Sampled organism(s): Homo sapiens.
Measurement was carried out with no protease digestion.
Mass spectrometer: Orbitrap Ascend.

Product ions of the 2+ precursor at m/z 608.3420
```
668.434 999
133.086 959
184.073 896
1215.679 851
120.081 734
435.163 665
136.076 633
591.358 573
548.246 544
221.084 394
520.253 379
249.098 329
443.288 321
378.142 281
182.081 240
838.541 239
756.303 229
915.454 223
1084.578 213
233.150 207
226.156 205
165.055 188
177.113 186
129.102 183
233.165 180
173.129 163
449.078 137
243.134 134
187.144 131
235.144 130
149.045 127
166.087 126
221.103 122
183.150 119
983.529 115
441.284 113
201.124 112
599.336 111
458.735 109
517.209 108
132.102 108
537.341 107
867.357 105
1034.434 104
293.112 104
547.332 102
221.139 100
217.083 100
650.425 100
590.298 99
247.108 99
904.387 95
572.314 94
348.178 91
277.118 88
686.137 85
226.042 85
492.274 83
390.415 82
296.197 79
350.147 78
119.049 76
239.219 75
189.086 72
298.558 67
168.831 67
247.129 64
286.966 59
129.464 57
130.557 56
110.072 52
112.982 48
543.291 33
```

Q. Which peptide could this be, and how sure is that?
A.
1) [Gln->pyro-Glu]-QHEGLPKPLTL (confidence 0.99)

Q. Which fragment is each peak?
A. 132.102 [y1], 233.150 [y2], 443.288 [y4], 668.434 [y6], 838.541 [y8], 249.098 [b2], 378.142 [b3], 435.163 [b4], 548.246 [b5], 983.529 [b9], 492.274 [b9²⁺], 1084.578 [b10], 650.425 [y6-H2O], 221.103 [a2], 350.147 [a3], 520.253 [a5], 599.336 [precursor-H2O²⁺], 1215.679 [precursor], 537.341 [int. PKPLT], 110.072 [H immonium]

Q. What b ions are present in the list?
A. b2, b3, b4, b5, b9 and b10.

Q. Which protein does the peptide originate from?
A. HLA class I histocompatibility antigen, A alpha chain (HLA-A, P04439), residues 286 to 296 (shared; other genes: 1).

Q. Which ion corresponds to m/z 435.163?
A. The ion observed at m/z 435.163 is b4. It represents the first 4 residues (QHEG), charge 1+.